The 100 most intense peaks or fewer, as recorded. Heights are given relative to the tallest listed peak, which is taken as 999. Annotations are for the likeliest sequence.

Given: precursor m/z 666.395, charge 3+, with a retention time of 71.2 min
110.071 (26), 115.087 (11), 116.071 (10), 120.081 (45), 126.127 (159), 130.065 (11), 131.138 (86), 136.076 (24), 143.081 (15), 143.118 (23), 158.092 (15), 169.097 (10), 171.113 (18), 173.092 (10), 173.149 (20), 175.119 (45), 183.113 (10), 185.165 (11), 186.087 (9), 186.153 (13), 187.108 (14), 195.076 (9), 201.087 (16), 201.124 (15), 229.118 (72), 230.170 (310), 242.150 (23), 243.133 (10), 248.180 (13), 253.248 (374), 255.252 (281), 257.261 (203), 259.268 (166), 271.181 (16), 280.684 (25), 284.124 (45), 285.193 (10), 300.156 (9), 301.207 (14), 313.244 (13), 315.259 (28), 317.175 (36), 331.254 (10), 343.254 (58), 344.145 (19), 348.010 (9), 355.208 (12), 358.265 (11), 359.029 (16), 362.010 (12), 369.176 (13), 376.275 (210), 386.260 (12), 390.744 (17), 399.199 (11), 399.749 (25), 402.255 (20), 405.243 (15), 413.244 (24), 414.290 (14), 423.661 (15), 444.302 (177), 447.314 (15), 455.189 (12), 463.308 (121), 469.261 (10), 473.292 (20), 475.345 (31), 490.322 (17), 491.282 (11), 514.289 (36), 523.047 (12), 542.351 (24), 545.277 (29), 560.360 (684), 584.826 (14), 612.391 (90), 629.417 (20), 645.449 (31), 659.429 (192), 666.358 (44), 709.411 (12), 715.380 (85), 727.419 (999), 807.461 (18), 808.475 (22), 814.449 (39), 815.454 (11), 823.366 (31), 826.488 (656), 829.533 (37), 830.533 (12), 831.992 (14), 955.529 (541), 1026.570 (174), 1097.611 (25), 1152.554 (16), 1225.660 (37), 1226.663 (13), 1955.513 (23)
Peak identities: 115.09 internal AA-CO; 126.13 reporter ion; 131.14 reporter ion; 143.08 internal AA; 143.12 internal GI-CO; 169.10 internal PA; 171.11 internal GI; 173.09 internal EA-CO; 201.09 internal EA; 201.12 internal VE-CO; 229.12 internal VE; 230.17 tag ion; 242.15 internal AGI; 280.68 y3^2; 284.12 internal PAD; 300.16 internal VEA; 315.26 a1; 343.25 b1; 344.15 internal DVE; 358.27 y1-H2O; 376.28 y1; 444.30 b2; 463.31 y2; 542.35 y3-H2O; 560.36 y3; 612.39 b4; 659.43 y4; 709.41 b5-H2O; 727.42 b5; 808.48 b6-H2O; 826.49 b6; 829.53 y6; 830.53 y6 iso1; 955.53 b7; 1026.57 b8; 1097.61 b9; 1225.66 b11; 1226.66 b11 iso1
Peptide call: (tmt)-ITPADVEAAAGIVPSK(tmt)
Probability: 0.99
Intensity explained: 70% | Species: Pisum sativum | Order taken from the database: P3-A4

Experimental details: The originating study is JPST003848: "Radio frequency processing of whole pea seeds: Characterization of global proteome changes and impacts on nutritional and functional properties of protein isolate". Species: Lathyrus oleraceus subsp. oleraceus. Recorded for this sample: material: seed protein isolate. The digesting enzyme was trypsin. Spectra from Q Exactive.